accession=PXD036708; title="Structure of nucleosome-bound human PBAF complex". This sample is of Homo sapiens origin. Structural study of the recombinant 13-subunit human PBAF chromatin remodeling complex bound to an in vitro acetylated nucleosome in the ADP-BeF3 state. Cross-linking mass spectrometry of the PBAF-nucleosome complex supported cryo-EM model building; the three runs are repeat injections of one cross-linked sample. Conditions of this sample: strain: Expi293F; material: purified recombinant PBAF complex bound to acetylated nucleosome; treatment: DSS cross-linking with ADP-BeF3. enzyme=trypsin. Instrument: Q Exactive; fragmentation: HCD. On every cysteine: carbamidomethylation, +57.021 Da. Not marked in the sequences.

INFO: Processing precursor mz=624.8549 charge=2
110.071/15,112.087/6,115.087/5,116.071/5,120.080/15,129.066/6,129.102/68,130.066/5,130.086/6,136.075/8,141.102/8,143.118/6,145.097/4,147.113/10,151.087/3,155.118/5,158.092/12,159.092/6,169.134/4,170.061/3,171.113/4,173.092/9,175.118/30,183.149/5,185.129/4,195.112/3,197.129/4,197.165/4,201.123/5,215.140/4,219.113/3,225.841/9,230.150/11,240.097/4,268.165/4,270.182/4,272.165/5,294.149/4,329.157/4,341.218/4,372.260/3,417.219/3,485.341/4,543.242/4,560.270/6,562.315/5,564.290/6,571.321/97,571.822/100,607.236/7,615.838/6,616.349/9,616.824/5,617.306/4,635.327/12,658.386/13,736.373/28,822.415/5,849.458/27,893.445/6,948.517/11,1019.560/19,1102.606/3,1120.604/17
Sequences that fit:
#1 KTAVLTAFANGR, near certain
Monoisotopic mass: 1247.6986 Da
Mass error: -2.7 ppm
Bonds covered: 9 of 11
Order taken from the database: A9-G11
Marked peaks:
112.087: imm R-NH3
120.080: imm F
158.092: y1-NH3+
175.118: y1+
230.150: b2+
329.157: y3-NH3+
417.219: y4+
564.290: y5+
616.349: precursor-NH3++
635.327: y6+
736.373: y7+
849.458: y8+
948.517: y9+
1019.560: y10+
1102.606: y11-H2O+
1120.604: y11+